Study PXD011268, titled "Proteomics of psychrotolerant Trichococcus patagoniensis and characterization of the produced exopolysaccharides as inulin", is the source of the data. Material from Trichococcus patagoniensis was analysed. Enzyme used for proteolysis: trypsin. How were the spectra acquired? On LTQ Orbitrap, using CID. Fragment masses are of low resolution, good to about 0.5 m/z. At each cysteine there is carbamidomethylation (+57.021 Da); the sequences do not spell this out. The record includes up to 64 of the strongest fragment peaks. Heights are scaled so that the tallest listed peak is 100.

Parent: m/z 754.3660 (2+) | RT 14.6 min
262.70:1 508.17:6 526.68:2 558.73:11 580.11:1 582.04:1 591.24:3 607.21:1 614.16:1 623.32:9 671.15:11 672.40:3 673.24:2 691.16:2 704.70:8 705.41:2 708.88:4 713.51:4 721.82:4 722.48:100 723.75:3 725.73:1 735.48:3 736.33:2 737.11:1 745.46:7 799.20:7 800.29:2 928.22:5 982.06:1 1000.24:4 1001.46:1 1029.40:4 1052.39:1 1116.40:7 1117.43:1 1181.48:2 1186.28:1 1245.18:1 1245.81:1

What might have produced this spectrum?
VYESTEKYSVM[Oxidation]R, 99%

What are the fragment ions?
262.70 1 none
508.17 6 y4
526.68 2 none
558.73 11 y9^2
580.11 1 none
582.04 1 none
591.24 3 none
607.21 1 none
614.16 1 none
623.32 9 y10^2
671.15 11 y5
672.40 3 none
673.24 2 none
691.16 2 none
704.70 8 y11^2
705.41 2 none
708.88 4 none
713.51 4 none
721.82 4 none
722.48 100 none
723.75 3 none
725.73 1 none
735.48 3 none
736.33 2 none
737.11 1 none
745.46 7 none
799.20 7 y6
800.29 2 y6 M+1
928.22 5 y7
982.06 1 none
1000.24 4 b8
1001.46 1 none
1029.40 4 y8
1052.39 1 none
1116.40 7 y9
1117.43 1 y9 M+1
1181.48 2 none
1186.28 1 none
1245.18 1 none
1245.81 1 none

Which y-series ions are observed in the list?
y4, y5, y6, y7, y8, y9, y10 and y11.

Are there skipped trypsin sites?
Yes, 1: after K7.

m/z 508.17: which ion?
m/z 508.17 is due to y4, that is, the last 4 residues (SVMR), charge 1+.